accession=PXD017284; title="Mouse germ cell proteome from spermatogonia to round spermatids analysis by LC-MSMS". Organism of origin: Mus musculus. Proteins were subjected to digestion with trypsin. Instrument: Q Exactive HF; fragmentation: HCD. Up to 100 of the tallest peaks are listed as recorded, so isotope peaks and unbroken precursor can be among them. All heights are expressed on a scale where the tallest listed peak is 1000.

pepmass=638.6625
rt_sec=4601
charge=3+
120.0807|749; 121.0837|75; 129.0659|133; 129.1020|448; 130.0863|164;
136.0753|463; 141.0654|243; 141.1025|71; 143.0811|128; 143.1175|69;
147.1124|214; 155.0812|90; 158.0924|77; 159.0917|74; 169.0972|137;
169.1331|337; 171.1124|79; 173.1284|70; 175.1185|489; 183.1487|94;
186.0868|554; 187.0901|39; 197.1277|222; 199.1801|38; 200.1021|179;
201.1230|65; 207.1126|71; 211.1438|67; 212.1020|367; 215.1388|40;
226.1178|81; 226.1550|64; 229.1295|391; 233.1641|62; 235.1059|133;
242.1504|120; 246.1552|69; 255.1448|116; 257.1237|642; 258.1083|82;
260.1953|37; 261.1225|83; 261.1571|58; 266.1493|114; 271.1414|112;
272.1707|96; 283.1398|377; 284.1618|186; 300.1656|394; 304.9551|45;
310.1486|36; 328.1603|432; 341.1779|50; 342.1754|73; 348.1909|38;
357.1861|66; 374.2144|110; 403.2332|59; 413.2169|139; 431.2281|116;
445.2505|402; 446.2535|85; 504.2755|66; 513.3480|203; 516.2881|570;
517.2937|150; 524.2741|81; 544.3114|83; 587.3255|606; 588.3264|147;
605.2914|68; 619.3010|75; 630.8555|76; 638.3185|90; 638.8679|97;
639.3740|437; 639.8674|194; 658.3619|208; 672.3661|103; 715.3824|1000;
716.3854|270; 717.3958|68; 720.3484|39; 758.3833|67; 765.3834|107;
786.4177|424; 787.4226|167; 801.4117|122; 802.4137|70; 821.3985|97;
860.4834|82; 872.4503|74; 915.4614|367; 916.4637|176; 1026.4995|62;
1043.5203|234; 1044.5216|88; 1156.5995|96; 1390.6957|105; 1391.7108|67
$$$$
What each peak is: 175.1185: y1; 246.1552: y2; 374.2144: y3; 445.2505: y4; 516.2881: y5; 587.3255: y6; 658.3619: y7; 715.3824: y8; 786.4177: y9; 915.4614: y10; 1043.5203: y11; 1156.5995: y12; 1390.6957: y14; 186.0868: b3; 257.1237: b4; 328.1603: b5; 758.3833: b9; 229.1295: y2-NH3; 357.1861: y3-NH3; 1026.4995: y11-NH3; 310.1486: b5-H2O; 158.0924: a3; 300.1656: a5; 129.0659: int GA; 141.1025: int AP-CO; 143.0811: int AA; 169.0972: int AP; 169.1331: int PV-CO; 197.1277: int PV; 200.1021: int AQ; 207.1126: int SF-CO; 233.1641: int FL-CO; 235.1059: int SF; 242.1504: int LQ; 258.1083: int QE; 261.1571: int FL; 266.1493: int PVS-H2O; 271.1414: int AAQ; 284.1618: int PVS; 342.1754: int AAAQ; 348.1909: int SFL; 431.2281: int PVSF; 544.3114: int PVSFL; 672.3661: int PVSFLQ; 120.0807: immonium F; 121.0837: immonium F iso1; 187.0901: b3 iso1; 446.2535: y4 iso1; 517.2937: y5 iso1; 588.3264: y6 iso1; 716.3854: y8 iso1; 787.4226: y9 iso1; 916.4637: y10 iso1; 1044.5216: y11 iso1; 1391.7108: y14 iso1
Peptide: GGAAAPVSFLQEAGAAAAQAR - confident, 99%
Formula: C82H132N26O27
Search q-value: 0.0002
Source protein: PNMA family member 6E (Pnma6e, A0A140LIU8)
Observed mass: 1912.966 Da